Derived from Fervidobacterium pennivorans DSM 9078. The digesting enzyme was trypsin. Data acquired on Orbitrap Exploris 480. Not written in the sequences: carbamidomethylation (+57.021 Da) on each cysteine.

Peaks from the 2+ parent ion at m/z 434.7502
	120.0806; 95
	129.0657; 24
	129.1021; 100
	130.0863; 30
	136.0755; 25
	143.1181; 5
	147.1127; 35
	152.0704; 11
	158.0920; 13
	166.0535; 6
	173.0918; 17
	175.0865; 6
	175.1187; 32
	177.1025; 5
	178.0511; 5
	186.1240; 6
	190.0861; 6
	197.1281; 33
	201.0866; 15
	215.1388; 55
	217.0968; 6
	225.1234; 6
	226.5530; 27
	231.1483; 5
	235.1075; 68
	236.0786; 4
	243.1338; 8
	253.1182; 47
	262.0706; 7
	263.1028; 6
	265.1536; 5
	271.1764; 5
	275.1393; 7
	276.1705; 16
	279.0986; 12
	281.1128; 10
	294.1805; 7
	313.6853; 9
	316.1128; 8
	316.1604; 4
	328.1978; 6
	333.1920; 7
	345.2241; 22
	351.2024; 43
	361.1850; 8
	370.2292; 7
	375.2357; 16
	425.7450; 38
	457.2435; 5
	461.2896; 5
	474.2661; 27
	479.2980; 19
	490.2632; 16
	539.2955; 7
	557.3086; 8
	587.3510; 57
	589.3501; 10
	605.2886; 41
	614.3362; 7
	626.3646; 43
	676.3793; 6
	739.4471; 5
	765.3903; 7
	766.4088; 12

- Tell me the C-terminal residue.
  Residue: lysine (K).

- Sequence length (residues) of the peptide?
  Its length is 7 residues.

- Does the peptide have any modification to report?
  Modifications to report: none.

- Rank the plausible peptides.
  ELFKGFK (99%)

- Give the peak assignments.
  y1 147.1127
y2 294.1805
y3 351.2024
y4 479.2980
y5 626.3646
y5²⁺ 313.6853
y6 739.4471
y6²⁺ 370.2292
b2 243.1338
y1-H2O 129.1021
y1-NH3 130.0863
y2-H2O 276.1705
y3-H2O 333.1920
y4-H2O 461.2896
b2-H2O 225.1234
b5-H2O 557.3086
a2 215.1388
p-H2O²⁺ 425.7450
imm F 120.0806

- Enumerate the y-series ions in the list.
  y1, y2, y3, y4, y5 and y6.

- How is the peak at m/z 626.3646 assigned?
  mz=626.3646; ion=y5; description=the last 5 residues (FKGFK), charge 1+

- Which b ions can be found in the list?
  b2.